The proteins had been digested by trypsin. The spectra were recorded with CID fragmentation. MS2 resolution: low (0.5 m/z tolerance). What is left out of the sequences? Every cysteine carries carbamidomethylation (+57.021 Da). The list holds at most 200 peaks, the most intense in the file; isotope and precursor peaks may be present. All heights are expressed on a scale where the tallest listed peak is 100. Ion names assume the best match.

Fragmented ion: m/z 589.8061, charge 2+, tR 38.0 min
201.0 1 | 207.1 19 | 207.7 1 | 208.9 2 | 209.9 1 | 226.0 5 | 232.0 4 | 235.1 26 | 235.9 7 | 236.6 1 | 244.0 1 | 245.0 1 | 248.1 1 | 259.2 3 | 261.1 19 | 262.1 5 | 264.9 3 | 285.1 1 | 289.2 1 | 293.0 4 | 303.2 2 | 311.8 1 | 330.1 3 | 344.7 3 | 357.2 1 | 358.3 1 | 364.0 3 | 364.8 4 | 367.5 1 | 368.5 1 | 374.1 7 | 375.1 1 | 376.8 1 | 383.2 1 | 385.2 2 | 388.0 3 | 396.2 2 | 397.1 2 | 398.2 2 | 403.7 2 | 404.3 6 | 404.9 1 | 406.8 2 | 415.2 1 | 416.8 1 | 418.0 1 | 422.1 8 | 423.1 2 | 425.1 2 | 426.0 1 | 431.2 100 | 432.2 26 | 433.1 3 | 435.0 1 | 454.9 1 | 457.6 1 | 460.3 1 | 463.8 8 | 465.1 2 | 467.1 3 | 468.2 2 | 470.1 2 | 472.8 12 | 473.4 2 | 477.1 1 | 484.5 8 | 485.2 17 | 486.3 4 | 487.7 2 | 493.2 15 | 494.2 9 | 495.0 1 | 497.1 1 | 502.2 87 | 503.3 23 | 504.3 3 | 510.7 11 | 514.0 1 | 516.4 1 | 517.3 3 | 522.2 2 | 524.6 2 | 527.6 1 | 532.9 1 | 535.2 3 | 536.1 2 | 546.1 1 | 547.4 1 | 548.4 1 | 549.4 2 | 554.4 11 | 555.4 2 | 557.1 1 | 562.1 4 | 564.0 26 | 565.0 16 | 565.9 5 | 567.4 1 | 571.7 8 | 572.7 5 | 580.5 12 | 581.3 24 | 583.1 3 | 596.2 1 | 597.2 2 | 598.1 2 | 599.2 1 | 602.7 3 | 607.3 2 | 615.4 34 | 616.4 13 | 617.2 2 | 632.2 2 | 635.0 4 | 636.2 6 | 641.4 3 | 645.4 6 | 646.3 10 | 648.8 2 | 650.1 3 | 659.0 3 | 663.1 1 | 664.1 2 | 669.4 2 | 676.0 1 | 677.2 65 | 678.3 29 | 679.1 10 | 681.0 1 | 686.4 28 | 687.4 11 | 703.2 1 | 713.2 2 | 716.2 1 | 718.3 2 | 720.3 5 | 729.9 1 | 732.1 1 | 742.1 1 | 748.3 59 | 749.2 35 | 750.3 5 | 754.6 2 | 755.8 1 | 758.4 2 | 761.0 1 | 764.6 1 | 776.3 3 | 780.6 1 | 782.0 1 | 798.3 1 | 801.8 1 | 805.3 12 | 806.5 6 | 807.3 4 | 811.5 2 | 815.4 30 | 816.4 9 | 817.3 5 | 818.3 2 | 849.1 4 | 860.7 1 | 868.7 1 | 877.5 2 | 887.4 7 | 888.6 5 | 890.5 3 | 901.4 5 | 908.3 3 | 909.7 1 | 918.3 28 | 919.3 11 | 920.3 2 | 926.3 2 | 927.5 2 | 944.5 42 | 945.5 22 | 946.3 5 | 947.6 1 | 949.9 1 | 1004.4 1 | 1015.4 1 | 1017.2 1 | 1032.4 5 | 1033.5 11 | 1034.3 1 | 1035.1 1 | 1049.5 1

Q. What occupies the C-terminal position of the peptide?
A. K (lysine).

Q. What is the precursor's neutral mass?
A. It comes to 1177.598 Da, via (m/z − 1.00728) × 2.

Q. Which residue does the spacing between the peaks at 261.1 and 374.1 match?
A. The gap amounts to 113.0; the matching residue is leucine or isoleucine (L/I) at residue mass 113.1.

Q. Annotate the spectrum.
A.
* 207.1 = a2
* 235.1 = b2
* 261.1 = y2
* 364.0 = b3
* 374.1 = y3
* 375.1 = y3 13C
* 431.2 = y4
* 432.2 = y4 13C
* 472.8 = y9++
* 485.2 = y5-NH3
* 486.3 = y5-NH3 13C
* 493.2 = b4
* 502.2 = y5
* 503.3 = y5 13C
* 554.4 = y10++
* 564.0 = b5
* 615.4 = y6
* 616.4 = y6 13C
* 669.4 = y7-NH3
* 677.2 = b6
* 678.3 = b6 13C
* 686.4 = y7
* 687.4 = y7 13C
* 748.3 = b7
* 749.2 = b7 13C
* 805.3 = b8
* 815.4 = y8
* 816.4 = y8 13C
* 918.3 = b9
* 919.3 = b9 13C
* 944.5 = y9
* 945.5 = y9 13C
* 1032.4 = b10

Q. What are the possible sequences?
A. AYEEAIAGLNK, probability 99%

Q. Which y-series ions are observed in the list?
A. y2, y3, y4, y5, y6, y7, y8, y9 and y10.

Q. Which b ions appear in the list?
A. b2, b3, b4, b5, b6, b7, b8, b9 and b10.

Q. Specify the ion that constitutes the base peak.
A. m/z 431.2 corresponds to y4, i.e. the last 4 residues (GLNK), charge 1+.

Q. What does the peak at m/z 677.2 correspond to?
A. m/z 677.2 is due to b6, that is, the first 6 residues (AYEEAI), charge 1+.